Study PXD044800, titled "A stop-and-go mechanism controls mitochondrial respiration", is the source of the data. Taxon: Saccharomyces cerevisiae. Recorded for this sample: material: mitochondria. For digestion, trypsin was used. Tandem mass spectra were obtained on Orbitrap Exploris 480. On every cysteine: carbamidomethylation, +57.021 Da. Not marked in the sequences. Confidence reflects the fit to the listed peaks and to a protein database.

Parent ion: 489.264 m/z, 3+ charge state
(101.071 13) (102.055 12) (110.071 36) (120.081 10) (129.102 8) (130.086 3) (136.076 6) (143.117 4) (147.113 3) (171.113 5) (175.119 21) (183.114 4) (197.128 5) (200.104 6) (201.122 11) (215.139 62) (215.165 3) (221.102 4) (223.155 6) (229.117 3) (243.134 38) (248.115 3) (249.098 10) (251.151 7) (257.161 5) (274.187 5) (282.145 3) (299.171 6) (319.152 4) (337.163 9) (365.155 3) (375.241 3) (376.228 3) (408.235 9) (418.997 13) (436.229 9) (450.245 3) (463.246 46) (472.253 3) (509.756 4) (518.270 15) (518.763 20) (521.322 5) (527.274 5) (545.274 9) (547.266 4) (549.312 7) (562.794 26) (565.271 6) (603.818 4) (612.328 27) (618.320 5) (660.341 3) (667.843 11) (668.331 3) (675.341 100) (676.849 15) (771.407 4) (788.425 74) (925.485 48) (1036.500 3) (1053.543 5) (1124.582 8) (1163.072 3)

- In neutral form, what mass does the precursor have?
  1464.770 Da = 3 × (m/z − 1.00728).

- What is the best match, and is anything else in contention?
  {"EIVGQVFKDFQR": "90%", "IEVGQVFKDFQR": "5%"}

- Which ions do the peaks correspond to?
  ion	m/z
a_2	215.139
b_2	243.134
y_10++	612.328
y_9++	562.794
y_1	175.119
immonium Q	101.071
a_1	102.055
immonium F	120.081
y_9	1124.582
y_4	565.271
y_10-NH3++	603.818
y_4-H2O	547.266
y_3	450.245

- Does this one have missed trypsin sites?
  Cleavage did not occur after K8; the total is 1.

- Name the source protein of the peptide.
  Protein arginine N-methyltransferase HSL7 (HSL7, P38274), residues 53 to 64.

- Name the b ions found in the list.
  b2.